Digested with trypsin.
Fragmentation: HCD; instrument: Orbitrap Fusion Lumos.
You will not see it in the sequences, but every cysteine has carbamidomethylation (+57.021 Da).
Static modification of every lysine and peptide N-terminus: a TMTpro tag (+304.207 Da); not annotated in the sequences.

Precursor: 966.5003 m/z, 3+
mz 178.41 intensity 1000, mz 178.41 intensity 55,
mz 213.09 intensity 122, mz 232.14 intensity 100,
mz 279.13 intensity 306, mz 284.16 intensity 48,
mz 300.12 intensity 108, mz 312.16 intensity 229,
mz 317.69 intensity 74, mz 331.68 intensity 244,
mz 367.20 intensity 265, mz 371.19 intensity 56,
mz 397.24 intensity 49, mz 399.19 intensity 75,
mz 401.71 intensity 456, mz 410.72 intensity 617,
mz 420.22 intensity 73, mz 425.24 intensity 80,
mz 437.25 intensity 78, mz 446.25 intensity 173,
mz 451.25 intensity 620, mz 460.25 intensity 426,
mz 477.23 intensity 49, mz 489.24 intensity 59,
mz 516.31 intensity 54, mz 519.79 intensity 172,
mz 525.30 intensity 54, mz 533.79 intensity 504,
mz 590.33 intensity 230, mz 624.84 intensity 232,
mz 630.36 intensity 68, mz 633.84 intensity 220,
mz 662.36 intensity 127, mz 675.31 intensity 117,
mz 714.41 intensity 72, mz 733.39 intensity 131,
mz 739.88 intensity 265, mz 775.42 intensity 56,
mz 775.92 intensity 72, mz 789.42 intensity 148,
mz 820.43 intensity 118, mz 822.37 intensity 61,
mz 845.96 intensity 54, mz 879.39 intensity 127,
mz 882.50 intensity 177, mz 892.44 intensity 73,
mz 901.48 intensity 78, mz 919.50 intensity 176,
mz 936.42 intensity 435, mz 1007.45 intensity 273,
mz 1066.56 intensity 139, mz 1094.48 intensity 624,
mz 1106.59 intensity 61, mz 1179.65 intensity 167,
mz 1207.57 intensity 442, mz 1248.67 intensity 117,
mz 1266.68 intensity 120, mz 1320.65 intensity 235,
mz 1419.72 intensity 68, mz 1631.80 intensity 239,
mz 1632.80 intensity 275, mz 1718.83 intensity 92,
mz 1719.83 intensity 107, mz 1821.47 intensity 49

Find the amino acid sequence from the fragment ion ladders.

The precursor ion at m/z 966.5003 carries charge 3+, so its neutral mass is 2896.479 Da.

From a start of water plus a proton (19.018), the y ions read from the C-terminal end:
y2 232.14: +213.12 = possibly G + R, or N + V
y4 489.24: +257.10 = possibly A + W, or C(+57.02) + P, or E + Q
y(n) 675.31: +186.07 = possibly W, or A + D, or E + G
y(n) 822.37: +147.06 = F
y(n) 879.39: +57.02 = G
y(n) 936.42: +57.03 = G
y(n) 1007.45: +71.03 = A
y(n) 1094.48: +87.03 = S
y(n) 1207.57: +113.09 = L/I
y(n) 1320.65: +113.08 = L/I
y(n) 1419.72: +99.07 = V
y(n) 1631.80: +212.08 = possibly D + P
y(n) 1718.83: +87.03 = S
What is left from the last y ion to MH+: 1178.66 = a gap, left open

b series, read from the N-terminus, starting from a proton (1.007):
b2 525.30: +524.29 = possibly G + Y, after taking off the terminal +304.21
b3 662.36: +137.06 = H
b4 733.39: +71.03 = A
b5 820.43: +87.04 = S
b6 919.50: +99.07 = V
b7 1066.56: +147.06 = F
b8 1179.65: +113.09 = L/I
b9 1266.68: +87.03 = S

Result: (524.29 Da)HASVFLS(212.08 Da)VLLSAGGF(186.07 Da)(257.10 Da)(213.12 Da), incomplete where a mass is shown. L is written for L/I.

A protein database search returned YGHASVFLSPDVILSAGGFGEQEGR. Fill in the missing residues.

524.29 Da is [TMTpro]-YG, whose residues add up to 524.292.
212.08 Da is PD, whose residues add up to 212.080.
186.07 Da is GE, whose residues add up to 186.064.
257.10 Da is QE, whose residues add up to 257.101.
213.12 Da is GR, whose residues add up to 213.123.
Its calculated mass is 2896.468 Da, and the precursor gives 2896.479.

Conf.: near certain, 99%
Interpreted peaks: internal PD at 213.09, y2 at 232.14, internal SPD at 300.12, internal PDV at 312.16, b3²⁺ at 331.68, b4²⁺ at 367.20, internal SPDV at 399.19, b5-H2O²⁺ at 401.71, b5²⁺ at 410.72, internal PDVI at 425.24, b6-H2O²⁺ at 451.25, b6²⁺ at 460.25, y4 at 489.24, b2 at 525.30, b7²⁺ at 533.79, b8²⁺ at 590.33, b9-H2O²⁺ at 624.84, b9²⁺ at 633.84, b3 at 662.36, y6 at 675.31, b4 at 733.39, b11²⁺ at 739.88, b12²⁺ at 789.42, b5 at 820.43, y7 at 822.37, b13²⁺ at 845.96, y8 at 879.39, b6-H2O at 901.48, b6 at 919.50, y9 at 936.42, y10 at 1007.45, b7 at 1066.56, y11 at 1094.48, b8 at 1179.65, y12 at 1207.57, b9-H2O at 1248.67, b9 at 1266.68, y13 at 1320.65, y14 at 1419.72, y16 at 1631.80, y16+i at 1632.80, y17 at 1718.83, y17+i at 1719.83